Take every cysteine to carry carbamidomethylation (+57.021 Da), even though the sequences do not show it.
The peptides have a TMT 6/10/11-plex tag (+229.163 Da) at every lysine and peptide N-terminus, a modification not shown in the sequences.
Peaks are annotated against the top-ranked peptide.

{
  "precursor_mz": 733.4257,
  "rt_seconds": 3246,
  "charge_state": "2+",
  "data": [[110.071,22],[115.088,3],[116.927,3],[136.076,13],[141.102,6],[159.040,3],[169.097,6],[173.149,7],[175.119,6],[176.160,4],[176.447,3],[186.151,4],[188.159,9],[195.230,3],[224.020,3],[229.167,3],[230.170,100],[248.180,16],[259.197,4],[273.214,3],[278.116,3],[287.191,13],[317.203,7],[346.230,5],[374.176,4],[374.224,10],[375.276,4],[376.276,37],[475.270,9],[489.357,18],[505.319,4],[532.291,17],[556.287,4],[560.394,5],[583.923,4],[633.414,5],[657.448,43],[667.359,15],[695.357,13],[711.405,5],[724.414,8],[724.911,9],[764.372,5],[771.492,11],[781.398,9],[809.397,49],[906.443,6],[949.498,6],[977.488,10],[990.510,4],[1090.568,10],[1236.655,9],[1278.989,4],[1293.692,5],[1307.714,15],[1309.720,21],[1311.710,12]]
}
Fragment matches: {"376.276": "y1 +K", "489.357": "y2 +L", "560.394": "y3 +A", "657.448": "y4 +P", "771.492": "y5 +N", "287.191": "b1 +G", "374.224": "b2 +S", "475.270": "b3 +T", "532.291": "b4 +G", "695.357": "b5 +Y", "809.397": "b6 +N", "906.443": "b7 +P", "977.488": "b8 +A", "1090.568": "b9 +L", "259.197": "a1", "346.230": "a2", "667.359": "a5", "781.398": "a6", "949.498": "a8", "724.414": "parent-H2O++", "724.911": "parent-NH3++", "141.102": "int PA-CO", "169.097": "int PA", "136.076": "imm(Y)", "230.170": "intact tag"}
Likeliest peptide: GSTGYNPALK (firm)
Modifications: only the fixed ones
Chemical formula: C60[13C]8H110N14[15N]2O19
Theoretical neutral mass: 1464.8342 Da
Precursor error: +1.8 ppm
Intensity explained: 67%
Bond coverage: 9 of 9
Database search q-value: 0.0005
Termini: one end was not made by the enzyme
Residues whose order the peaks leave open: none

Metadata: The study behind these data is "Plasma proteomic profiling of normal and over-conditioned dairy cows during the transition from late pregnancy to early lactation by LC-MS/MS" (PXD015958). The analysed material came from Bos taurus. Experimental condition: strain: Holstein; material: blood plasma. Proteins were cut into peptides with trypsin. The spectra were recorded on Q Exactive Plus.